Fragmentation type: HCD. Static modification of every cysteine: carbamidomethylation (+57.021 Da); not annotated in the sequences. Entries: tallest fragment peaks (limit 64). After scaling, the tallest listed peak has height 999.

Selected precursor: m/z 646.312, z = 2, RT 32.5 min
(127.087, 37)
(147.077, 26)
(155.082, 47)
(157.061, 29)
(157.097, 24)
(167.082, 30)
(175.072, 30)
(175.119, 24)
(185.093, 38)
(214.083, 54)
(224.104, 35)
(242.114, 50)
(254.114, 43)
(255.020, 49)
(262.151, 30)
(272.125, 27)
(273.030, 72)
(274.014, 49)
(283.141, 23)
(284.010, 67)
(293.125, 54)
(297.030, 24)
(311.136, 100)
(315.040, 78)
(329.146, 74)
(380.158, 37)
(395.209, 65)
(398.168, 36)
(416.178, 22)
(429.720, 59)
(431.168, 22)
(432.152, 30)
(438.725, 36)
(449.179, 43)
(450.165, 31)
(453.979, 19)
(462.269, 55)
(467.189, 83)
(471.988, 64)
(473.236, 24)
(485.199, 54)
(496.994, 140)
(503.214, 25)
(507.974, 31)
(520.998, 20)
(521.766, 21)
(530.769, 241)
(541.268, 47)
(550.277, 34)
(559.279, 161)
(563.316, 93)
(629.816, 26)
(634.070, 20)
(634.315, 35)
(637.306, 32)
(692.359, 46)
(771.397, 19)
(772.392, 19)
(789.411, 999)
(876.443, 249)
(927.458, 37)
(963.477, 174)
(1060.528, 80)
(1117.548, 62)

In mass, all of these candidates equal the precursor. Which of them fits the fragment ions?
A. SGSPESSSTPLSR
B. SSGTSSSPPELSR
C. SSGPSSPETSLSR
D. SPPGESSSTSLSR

Choice C (SSGPSSPETSLSR). Matched b and y ions stand at 6 for A, 7 for B, 18 for C and 5 for D.

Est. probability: 0.99
Fragment matches: 127.087 int. GP-CO, 147.077 a2, 155.082 int. GP, 157.061 b2-H2O, 157.097 int. PS-CO, 167.082 int. PS-H2O, 175.072 b2, 175.119 y1, 185.093 int. PS, 214.083 b3-H2O, 224.104 int. SGP-H2O, 242.114 int. SGP, 254.114 int. PSS-H2O, 262.151 y2, 272.125 int. PSS, 311.136 b4-H2O, 329.146 b4, 395.209 y7++, 398.168 b5-H2O, 416.178 b5, 429.720 y8-H2O++, 438.725 y8++, 462.269 y4, 473.236 y9-H2O++, 485.199 b6-H2O, 503.214 b6, 521.766 y10-H2O++, 530.769 y10++, 550.277 y11-H2O++, 559.279 y11++, 563.316 y5, 637.306 precursor-H2O++, 692.359 y6, 771.397 y7-H2O, 772.392 y7-NH3, 789.411 y7, 876.443 y8, 963.477 y9, 1060.528 y10, 1117.548 y11